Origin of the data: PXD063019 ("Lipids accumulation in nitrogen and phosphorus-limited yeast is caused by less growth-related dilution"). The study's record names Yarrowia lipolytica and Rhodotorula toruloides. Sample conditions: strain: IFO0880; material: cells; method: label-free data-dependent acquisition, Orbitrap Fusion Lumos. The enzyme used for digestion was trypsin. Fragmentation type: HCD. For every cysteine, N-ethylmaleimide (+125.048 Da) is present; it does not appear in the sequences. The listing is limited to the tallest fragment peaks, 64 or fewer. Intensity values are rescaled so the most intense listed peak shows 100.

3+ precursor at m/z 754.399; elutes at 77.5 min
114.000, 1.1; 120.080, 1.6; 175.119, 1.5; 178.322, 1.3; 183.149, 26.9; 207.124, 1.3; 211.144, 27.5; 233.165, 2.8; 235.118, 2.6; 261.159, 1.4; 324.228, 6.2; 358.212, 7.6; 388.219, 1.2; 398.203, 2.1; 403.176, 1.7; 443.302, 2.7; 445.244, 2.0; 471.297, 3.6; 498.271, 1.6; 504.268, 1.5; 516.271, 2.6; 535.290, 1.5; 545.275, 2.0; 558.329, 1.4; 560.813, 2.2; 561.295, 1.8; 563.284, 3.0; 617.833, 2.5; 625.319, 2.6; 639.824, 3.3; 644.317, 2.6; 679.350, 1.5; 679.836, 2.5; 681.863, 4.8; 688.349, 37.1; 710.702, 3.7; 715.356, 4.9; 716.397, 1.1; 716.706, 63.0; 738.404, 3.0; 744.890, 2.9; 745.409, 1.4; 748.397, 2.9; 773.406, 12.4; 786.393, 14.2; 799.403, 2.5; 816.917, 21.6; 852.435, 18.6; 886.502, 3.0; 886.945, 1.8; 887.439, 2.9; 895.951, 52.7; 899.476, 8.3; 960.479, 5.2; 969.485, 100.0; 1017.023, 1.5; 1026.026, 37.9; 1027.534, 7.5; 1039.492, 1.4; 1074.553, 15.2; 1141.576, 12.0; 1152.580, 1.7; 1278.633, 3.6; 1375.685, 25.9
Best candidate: IPIFSASGLPHNQIAAQICR
How sure: high, 99%
Calculated mass: 2260.1787 Da; Intensity explained: 92%; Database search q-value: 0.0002; Observed mass: 2260.175 Da
What each peak is: 969.485 [y17²⁺], 716.706 [y19³⁺], 895.951 [y16²⁺], 1026.026 [y18²⁺], 688.349 [y11²⁺], 211.144 [b2], 183.149 [a2], 1375.685 [y11], 816.917 [y14²⁺], 852.435 [y15²⁺], 1074.553 [y19²⁺], 786.393 [y6], 1141.576 [y9], 899.476 [y7], 358.212 [int PIF], 1027.534 [y8], 324.228 [b3], 960.479 [y17-H2O²⁺], 715.356 [y5], 681.863 [b13²⁺], 471.297 [b4], 1278.633 [y10], 639.824 [y10²⁺], 886.502 [b9], 738.404 [b14²⁺], 748.397 [parent-H2O³⁺], 744.890 [y12²⁺], 887.439 [y16-NH3²⁺], 233.165 [int IF-CO], 443.302 [a4], 644.317 [y4], 235.118 [int PH], 617.833 [b12²⁺], 679.836 [y11-NH3²⁺], 560.813 [b11²⁺], 445.244 [int PIFS], 886.945 [y16-H2O²⁺], 403.176 [y2], 120.080 [immonium F], 175.119 [y1], 1017.023 [y18-H2O²⁺], 558.329 [b5], 261.159 [int IF], 207.124 [int PH-CO], 716.397 [b7]